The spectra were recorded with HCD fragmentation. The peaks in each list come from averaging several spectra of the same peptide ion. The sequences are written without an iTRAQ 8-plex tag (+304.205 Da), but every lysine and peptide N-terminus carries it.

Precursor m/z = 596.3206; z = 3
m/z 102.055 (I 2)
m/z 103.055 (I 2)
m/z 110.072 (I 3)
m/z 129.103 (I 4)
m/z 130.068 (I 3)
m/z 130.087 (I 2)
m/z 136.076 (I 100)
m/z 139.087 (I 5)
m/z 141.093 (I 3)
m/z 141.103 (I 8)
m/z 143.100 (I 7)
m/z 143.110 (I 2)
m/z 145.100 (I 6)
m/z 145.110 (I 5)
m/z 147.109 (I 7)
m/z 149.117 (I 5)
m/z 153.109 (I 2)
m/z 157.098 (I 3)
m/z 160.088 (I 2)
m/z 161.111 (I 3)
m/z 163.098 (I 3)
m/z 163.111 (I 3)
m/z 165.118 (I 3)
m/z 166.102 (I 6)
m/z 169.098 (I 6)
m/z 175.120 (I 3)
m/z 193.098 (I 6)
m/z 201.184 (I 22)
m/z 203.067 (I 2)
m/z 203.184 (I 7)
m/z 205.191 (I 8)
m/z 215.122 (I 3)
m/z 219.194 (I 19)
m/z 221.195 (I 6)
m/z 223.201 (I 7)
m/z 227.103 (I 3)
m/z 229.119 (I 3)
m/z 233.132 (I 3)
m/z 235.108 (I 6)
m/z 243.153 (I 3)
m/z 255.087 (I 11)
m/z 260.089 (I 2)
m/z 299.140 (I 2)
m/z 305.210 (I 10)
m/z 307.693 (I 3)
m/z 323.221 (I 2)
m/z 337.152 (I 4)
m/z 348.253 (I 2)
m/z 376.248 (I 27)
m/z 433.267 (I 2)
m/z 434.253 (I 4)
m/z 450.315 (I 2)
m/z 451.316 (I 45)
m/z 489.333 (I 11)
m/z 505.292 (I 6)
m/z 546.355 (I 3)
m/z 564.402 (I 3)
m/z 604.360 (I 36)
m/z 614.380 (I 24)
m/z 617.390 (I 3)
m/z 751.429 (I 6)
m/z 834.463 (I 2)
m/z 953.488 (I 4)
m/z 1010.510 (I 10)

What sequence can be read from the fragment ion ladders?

Charge 3+ and m/z 596.3206 put the neutral mass of the precursor at 1785.940 Da.

Start at 19.018 (water plus a proton) and follow the y series from the C-terminus:
y1 451.316: +432.298 = K(+304.21)
y2 614.380: +163.064 = Y
y4 834.463: +220.083 = a gap, perhaps G + Y
The gap from the last y ion to the whole peptide (MH+) is 952.48, which corresponds to an unread stretch

b series, N-terminal end first, starting from the mass of a proton (1.007):
b1 376.248: +375.241 = A with the terminal +304.21
b2 489.333: +113.085 = L/I
b3 604.360: +115.027 = D
b4 751.429: +147.069 = F
b6 953.488: +202.059 = a gap, perhaps A + M, or C + V, or D + S
b7 1010.510: +57.022 = G
From the last b ion to the whole peptide (MH+, less water): 758.43 = an unread stretch

Joining the ladders at b 1010.510 and y 614.380: 163.06 = Y

What the steps support is ALDF[202.059]GYYK; they leave the rest open. Read L as L or I.

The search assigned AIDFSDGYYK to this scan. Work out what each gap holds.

- SD: calculated 202.059, observed 202.059
Peptide mass: 1785.940 Da (calculated).

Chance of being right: 99%
Peak identities: Imm-Y (136.076); y1 (451.316); b3 (604.360); b1 (376.248); y2 (614.380); b2 (489.333); cleaved tag (305.210); b7 (1010.510); b4 (751.429); internal-FS (235.108); b6 (953.488); internal-ID (229.119); y2++ (307.693); a1 (348.253); internal-SD (203.067); internal-SDG (260.089); y4 (834.463)